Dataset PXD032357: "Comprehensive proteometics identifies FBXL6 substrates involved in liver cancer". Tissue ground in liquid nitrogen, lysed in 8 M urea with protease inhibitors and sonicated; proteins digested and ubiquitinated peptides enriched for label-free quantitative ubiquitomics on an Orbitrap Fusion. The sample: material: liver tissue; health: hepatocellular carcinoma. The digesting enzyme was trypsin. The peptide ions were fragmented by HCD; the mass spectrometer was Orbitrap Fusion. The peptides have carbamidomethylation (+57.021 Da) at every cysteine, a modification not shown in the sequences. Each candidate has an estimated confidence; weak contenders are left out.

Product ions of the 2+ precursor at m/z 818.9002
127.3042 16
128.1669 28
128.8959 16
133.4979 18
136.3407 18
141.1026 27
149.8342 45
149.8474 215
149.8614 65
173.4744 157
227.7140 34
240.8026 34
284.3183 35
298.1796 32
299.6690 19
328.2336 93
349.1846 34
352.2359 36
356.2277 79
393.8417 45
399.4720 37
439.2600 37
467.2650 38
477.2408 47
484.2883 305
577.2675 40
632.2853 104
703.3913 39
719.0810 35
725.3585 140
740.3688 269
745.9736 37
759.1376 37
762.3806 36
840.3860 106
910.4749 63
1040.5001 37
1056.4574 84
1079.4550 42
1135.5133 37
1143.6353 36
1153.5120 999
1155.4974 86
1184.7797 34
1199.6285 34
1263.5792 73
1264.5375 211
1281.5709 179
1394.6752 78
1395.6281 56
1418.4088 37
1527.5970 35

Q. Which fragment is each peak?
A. 1153.51: y10, 484.29: b3, 1264.54: y11-NH3, 1281.57: y11, 725.36: y6, 840.39: y7, 632.29: y11-H2O^2+, 328.23: a2, 1056.46: y9, 356.23: b2, 1394.68: y12, 1263.58: y11-H2O, 477.24: y4, 577.27: y10^2+, 467.27: b3-NH3, 1135.51: y10-H2O, 349.18: y3

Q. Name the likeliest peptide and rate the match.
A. K[+114.0429]LQPTDDFTQSSR, confident, 99%